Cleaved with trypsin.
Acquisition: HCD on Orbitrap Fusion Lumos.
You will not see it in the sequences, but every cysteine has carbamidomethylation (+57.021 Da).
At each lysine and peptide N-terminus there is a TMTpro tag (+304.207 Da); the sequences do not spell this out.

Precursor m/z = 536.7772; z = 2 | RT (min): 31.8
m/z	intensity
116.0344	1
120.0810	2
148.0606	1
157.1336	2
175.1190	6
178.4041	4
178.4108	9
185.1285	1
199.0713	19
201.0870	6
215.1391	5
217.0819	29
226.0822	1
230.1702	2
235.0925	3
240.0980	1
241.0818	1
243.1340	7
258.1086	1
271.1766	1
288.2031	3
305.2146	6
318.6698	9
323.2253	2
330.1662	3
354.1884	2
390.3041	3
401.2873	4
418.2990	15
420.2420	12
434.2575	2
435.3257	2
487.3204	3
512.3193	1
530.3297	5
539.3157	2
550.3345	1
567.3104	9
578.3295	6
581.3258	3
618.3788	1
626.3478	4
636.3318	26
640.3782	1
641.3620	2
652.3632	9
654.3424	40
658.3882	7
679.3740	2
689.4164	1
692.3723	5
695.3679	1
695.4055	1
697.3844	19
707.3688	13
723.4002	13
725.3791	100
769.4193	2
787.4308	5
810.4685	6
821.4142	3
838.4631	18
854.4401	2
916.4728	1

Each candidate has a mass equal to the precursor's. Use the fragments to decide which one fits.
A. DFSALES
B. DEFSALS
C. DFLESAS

A: DFSALES. b and y ions that find a matching peak: 6 for A, 1 for B and 2 for C.

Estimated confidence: 0.95
Fragment annotation: 120.0810 = F immonium, 157.1336 = internal AL-CO, 185.1285 = internal AL, 215.1391 = internal LE-CO, 217.0819 = y2-H2O, 235.0925 = y2, 243.1340 = internal LE, 305.2146 = tag ion, 330.1662 = y3-H2O, 420.2420 = b1, 539.3157 = a2, 567.3104 = b2, 626.3478 = a3, 636.3318 = b3-H2O, 654.3424 = b3, 697.3844 = a4, 707.3688 = b4-H2O, 725.3791 = b4, 810.4685 = a5, 838.4631 = b5